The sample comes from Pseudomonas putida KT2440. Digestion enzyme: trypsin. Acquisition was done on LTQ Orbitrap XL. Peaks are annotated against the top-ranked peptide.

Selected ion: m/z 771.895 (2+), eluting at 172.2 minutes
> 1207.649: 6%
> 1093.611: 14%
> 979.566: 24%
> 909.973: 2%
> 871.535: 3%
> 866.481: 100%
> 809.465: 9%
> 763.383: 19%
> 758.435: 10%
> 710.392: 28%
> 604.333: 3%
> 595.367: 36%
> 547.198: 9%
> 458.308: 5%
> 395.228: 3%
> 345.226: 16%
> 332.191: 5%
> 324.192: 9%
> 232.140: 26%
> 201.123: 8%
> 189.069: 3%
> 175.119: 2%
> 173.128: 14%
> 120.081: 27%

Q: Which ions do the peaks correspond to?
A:
120.081,immonium F
175.119,y1
189.069,b2
232.140,y2
345.226,y3
458.308,y4
547.198,b5-NH3
595.367,y5
604.333,y11^2
710.392,y6
763.383,precursor-NH3^2
809.465,y7
866.481,y8
979.566,y9
1093.611,y10
1207.649,y11

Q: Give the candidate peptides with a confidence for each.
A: MGFNNLGVDHLLGR (near certain, 99%)